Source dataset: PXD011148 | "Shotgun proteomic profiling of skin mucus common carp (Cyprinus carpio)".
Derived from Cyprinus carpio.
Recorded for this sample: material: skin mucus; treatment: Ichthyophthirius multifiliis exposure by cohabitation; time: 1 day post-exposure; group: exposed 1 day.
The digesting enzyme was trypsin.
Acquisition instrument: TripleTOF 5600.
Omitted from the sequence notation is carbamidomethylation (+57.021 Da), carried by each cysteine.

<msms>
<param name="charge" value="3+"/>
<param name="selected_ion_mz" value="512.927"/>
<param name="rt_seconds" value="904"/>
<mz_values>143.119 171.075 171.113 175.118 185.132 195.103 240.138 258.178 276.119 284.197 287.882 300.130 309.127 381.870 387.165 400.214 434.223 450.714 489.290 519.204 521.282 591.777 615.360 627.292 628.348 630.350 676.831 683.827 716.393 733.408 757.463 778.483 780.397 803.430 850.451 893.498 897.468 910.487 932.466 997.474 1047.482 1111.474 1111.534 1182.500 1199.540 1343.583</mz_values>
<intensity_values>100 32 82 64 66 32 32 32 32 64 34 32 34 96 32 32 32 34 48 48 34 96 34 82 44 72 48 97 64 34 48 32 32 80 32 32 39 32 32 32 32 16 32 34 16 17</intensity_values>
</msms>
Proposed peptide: GILAADESTGTM[Oxidation]AKR
How sure: 99%
Mods: oxidation on M12
Formula: C62H109N19O24S
Calculated mass: 1535.7614 Da
Matched intensity: 36%
Order not fixed by the main ion series: G1-I2, A5-E7, T9-T11, M12-K14
Ion assignments:
y(1) 175.12
y(4) 521.28
y(7) 780.40
y(8)++ 434.22
y(11)++ 591.78
y(12)++ 627.29
y(13)++ 683.83
b(2) 171.11
b(3) 284.20
y(8)-CH4SO 803.43
a(2) 143.12